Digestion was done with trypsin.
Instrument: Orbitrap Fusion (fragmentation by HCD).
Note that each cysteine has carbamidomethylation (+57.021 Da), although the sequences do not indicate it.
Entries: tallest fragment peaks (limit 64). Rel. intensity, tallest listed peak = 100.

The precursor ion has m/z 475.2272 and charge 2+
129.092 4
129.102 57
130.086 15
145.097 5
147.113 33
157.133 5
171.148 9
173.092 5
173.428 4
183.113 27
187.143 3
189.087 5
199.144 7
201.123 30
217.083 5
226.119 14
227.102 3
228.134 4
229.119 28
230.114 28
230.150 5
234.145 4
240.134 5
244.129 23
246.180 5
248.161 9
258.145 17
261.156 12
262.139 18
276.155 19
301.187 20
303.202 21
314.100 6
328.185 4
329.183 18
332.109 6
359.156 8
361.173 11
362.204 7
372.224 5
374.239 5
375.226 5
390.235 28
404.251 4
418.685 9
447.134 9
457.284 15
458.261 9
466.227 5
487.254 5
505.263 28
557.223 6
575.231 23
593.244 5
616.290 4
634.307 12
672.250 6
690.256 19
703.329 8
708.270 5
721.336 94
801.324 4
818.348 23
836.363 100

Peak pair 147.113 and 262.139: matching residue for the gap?
The interval measures 115.026 and matches aspartate (D), residue mass 115.027.

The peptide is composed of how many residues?
Residues: 8.

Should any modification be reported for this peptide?
No reportable modification.

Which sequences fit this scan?
LDSEDKDK
Match probability: 99%

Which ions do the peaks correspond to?
147.11 y1 | 262.14 y2 | 390.24 y3 | 505.26 y4 | 634.31 y5 | 721.34 y6 | 361.17 y6(2+) | 836.36 y7 | 418.69 y7(2+) | 229.12 b2 | 129.10 y1-18 | 130.09 y1-17 | 244.13 y2-18 | 372.22 y3-18 | 487.25 y4-18 | 616.29 y5-18 | 703.33 y6-18 | 818.35 y7-18 | 201.12 a2 | 466.23 precursor-18(2+) | 189.09 int SE-28 | 217.08 int SE | 314.10 int DSE-18 | 332.11 int DSE | 359.16 int DKD | 447.13 int DSED

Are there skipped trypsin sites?
Missed sites: 1, after K6.

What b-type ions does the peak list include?
b2.

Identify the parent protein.
Elongation factor 2 (EEF2, P13639), residues 323 to 330.